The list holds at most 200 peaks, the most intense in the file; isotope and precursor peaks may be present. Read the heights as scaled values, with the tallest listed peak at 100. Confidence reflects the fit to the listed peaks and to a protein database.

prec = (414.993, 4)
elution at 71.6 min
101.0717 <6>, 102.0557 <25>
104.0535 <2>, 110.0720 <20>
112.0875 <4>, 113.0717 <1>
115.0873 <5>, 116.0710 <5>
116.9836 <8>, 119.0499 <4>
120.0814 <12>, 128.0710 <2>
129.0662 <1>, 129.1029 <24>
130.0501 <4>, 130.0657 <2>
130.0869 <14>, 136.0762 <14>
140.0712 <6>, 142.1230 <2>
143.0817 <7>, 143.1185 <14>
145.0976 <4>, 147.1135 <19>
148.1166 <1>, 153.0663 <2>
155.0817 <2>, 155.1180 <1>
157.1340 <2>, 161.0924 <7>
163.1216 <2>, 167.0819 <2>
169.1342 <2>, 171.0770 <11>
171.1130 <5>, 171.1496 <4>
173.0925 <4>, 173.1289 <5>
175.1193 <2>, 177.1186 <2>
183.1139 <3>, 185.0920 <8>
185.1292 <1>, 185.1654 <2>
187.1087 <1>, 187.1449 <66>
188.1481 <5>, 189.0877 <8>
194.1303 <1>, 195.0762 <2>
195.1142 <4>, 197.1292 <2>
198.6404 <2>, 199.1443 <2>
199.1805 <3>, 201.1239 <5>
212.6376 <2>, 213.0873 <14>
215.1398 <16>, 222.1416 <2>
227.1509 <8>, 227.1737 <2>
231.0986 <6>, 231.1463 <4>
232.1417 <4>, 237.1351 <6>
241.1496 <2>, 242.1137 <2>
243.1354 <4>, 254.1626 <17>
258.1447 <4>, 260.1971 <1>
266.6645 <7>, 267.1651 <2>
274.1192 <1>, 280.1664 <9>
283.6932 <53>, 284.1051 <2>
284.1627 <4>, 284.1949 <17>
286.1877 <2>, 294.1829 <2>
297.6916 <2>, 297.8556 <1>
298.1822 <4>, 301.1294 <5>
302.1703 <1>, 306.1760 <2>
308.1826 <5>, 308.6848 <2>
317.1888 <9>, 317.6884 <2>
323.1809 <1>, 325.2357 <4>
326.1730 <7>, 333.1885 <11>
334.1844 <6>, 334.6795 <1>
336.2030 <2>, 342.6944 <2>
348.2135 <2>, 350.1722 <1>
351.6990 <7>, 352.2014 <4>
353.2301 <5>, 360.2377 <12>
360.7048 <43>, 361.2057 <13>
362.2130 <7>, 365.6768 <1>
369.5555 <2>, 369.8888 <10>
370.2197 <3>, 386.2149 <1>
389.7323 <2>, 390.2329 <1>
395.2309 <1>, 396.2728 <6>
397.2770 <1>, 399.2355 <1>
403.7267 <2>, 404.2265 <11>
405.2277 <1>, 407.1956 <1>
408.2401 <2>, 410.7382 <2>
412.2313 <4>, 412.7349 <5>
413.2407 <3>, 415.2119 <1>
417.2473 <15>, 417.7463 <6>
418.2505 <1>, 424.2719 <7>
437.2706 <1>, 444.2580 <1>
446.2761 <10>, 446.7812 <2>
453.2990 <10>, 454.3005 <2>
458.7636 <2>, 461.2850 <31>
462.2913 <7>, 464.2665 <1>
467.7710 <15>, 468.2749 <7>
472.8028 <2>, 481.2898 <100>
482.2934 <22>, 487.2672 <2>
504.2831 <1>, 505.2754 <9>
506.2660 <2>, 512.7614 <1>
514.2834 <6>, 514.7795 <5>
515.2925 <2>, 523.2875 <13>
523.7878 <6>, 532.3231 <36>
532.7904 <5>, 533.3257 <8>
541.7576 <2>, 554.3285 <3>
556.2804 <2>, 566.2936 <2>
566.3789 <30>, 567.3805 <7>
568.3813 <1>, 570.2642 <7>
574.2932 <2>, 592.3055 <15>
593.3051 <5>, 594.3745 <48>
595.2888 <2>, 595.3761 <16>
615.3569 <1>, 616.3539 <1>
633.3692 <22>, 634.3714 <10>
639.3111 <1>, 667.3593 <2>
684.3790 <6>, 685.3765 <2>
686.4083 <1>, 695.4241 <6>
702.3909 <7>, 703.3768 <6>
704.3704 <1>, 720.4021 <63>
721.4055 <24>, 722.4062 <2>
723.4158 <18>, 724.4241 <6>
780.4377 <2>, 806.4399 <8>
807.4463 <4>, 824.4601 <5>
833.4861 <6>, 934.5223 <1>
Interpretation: PRVAGLETISTATGRK [0.99]
Chemical formula: C70H125N23O23; Calculated mass: 1655.9319 Da; Cleavages seen: 13 of 15; From protein: Delta(14)-sterol reductase TM7SF2 (TM7SF2, O76062); Species: Homo sapiens; Residues whose order the peaks leave open: P1-R2, G14-R15
Marked peaks: int. AG-28 = 101.0717 | imm(E) = 102.0557 | imm(R-17) = 112.0875 | int. AG = 129.0662 | y1-18 = 129.1029 | y1-17 = 130.0869 | int. VA-28 = 143.1185 | int. TA-28 = 145.0976 | y1 = 147.1135 | y1 isotope = 148.1166 | int. TA-18 = 155.0817 | int. ST-28 = 161.0924 | int. ST-18 = 171.0770 | int. VA = 171.1130 | int. TA = 173.0925 | int. IS-28 = 173.1289 | b3^2 = 177.1186 | int. IS-18 = 183.1139 | int. TI-28 = 187.1449 | int. TI-28 isotope = 188.1481 | int. ST = 189.0877 | int. TI-18 = 197.1292 | int. IS = 201.1239 | b4^2 = 212.6376 | int. ET-18 = 213.0873 | int. TI = 215.1398 | y4-18^2 = 222.1416 | int. ET = 231.0986 | y4^2 = 231.1463 | b5-18^2 = 232.1417 | b2-17 = 237.1351 | b5^2 = 241.1496 | int. LE = 243.1354 | b2 = 254.1626 | y5^2 = 266.6645 | y5^2 isotope = 267.1651 | int. TIS-18 = 284.1627 | y2-17 = 286.1877 | b6^2 = 297.6916 | int. TIS = 302.1703 | y6-18^2 = 308.1826 | y6-18^2 isotope = 308.6848 | y6^2 = 317.1888 | y6^2 isotope = 317.6884 | a3 = 325.2357 | b3-17 = 336.2030 | y7-18^2 = 351.6990 | y7-18^2 isotope = 352.2014 | b3 = 353.2301 | y3 = 360.2377 | y7^2 = 360.7048 | y7^2 isotope = 361.2057 | int. ATGR = 386.2149 | a4 = 396.2728 | a4 isotope = 397.2770 | b8-18^2 = 403.7267 | b8-17^2 = 404.2265 | y8-18^2 = 408.2401 | p-17^4 = 410.7382 | b8^2 = 412.7349 | b8^2 isotope = 413.2407 | y8^2 = 417.2473 | y8^2 isotope = 417.7463 | y8^2 2nd isotope = 418.2505 | b4 = 424.2719 | y4-17 = 444.2580 | y9-18^2 = 458.7636 | y4 = 461.2850 | y4 isotope = 462.2913 | b5-17 = 464.2665 | y9^2 = 467.7710 | y9^2 isotope = 468.2749 | b5 = 481.2898 | b5 isotope = 482.2934 | b15^3 = 504.2831 | y10-18^2 = 523.2875 | y10-18^2 isotope = 523.7878 | y5 = 532.3231 | y5 isotope = 533.3257 | a6 = 566.3789 | a6 isotope = 567.3805 | a6 2nd isotope = 568.3813 | b6 = 594.3745 | b6 isotope = 595.3761 | y6-18 = 615.3569 | y6 = 633.3692 | y6 isotope = 634.3714 | a7 = 695.4241 | y7-17 = 703.3768 | y7 = 720.4021 | y7 isotope = 721.4055 | y7 2nd isotope = 722.4062 | b7 = 723.4158 | b7 isotope = 724.4241 | b8 = 824.4601 | y8 = 833.4861

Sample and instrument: The sample was sourced from Homo sapiens. Experimental condition: method: Q Exactive, LC-MS/MS. Fragmented by HCD.